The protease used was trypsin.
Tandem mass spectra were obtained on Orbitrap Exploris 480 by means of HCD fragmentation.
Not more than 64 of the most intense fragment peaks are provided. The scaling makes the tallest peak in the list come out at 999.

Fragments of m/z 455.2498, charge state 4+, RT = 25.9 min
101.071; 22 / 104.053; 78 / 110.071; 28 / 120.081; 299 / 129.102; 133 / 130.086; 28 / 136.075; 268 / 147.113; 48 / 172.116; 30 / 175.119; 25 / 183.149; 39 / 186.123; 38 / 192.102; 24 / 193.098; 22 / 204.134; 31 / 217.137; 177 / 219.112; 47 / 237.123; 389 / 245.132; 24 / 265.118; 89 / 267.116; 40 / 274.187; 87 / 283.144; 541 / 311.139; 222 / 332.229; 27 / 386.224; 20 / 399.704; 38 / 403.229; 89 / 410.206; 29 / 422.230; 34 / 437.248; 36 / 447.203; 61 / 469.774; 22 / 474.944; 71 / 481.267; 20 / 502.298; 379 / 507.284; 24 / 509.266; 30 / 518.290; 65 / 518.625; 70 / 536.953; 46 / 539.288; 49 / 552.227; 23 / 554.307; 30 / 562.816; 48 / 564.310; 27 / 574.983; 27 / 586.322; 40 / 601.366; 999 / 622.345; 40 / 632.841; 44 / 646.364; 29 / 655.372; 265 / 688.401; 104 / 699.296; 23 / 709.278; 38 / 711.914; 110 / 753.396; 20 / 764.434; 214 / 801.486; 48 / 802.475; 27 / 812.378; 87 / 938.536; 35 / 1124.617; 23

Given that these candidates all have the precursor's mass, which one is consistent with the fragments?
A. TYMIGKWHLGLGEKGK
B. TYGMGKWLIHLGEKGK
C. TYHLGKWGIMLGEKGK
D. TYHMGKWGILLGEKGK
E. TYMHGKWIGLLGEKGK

A. Matched ions (b and y): 16 for A, 6 for B, 6 for C, 7 for D and 10 for E.

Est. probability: 99%
Fragment assignments:
147.113 → y1
204.134 → y2
332.229 → y3
518.290 → y5
688.401 → y7
801.486 → y8
938.536 → y9
469.774 → y9++
1124.617 → y10
562.816 → y10++
655.372 → y12++
437.248 → y12+++
711.914 → y13++
474.944 → y13+++
518.625 → y14+++
265.118 → b2
129.102 → y1-H2O
130.086 → y1-NH3
186.123 → y2-H2O
554.307 → y10-NH3++
646.364 → y12-H2O++
237.123 → a2
104.053 → immonium M
110.071 → immonium H
136.075 → immonium Y